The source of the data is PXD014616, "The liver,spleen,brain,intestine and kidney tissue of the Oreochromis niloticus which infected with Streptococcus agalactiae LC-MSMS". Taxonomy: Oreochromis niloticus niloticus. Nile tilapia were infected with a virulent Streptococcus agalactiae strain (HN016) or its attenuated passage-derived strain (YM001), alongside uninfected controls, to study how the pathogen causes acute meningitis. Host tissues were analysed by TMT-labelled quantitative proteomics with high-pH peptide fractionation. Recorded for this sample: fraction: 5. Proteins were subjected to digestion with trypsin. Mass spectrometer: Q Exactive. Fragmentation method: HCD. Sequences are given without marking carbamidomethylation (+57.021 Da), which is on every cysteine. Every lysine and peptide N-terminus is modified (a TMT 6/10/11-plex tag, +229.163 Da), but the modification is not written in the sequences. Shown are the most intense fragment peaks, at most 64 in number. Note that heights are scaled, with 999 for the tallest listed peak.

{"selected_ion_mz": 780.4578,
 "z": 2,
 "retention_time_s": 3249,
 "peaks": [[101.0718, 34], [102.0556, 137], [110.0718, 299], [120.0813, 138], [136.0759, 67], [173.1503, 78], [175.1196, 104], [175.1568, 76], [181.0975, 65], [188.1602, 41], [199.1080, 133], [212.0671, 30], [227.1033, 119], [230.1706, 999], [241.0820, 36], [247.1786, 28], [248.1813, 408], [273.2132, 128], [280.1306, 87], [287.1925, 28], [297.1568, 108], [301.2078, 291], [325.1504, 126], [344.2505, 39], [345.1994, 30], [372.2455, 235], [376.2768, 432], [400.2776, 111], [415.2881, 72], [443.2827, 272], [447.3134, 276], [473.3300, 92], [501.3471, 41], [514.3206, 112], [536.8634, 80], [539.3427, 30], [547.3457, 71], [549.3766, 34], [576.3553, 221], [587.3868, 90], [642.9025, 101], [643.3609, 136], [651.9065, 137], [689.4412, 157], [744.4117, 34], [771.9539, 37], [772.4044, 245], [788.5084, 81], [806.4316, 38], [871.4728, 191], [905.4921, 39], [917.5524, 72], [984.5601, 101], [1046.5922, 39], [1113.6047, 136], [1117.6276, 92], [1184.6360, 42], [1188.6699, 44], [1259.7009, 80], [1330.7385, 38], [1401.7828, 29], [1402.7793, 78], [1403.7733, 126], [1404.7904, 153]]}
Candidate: AAAAEEVIEAK, high
Modifications: only the fixed ones
Formula: C63[13C]8H120N14[15N]2O22
Calculated monoisotopic mass: 1558.8972 Da
Matched intensity: 58%
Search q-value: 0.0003
From protein: Zinc finger CCCH-type containing 7B (ZC3H7B, I3JP59)
Location: 356-366
Protein's organism: Oreochromis niloticus
Observed mass: 1558.901 Da
What each peak is:
y(1) 376.28
y(2) 447.31
y(3) 576.36
y(4) 689.44
y(5) 788.51
y(6) 917.55
y(7) 1046.59
y(8) 1117.63
y(9) 1188.67
y(10) 1259.70
b(1) 301.21
b(2) 372.25
b(3) 443.28
b(4) 514.32
b(5) 643.36
b(6) 772.40
b(7) 871.47
b(8) 984.56
b(9) 1113.60
b(10) 1184.64
a(1) 273.21
a(2) 344.25
a(3) 415.29
a(6) 744.41
immonium E 102.06
tag ion 230.17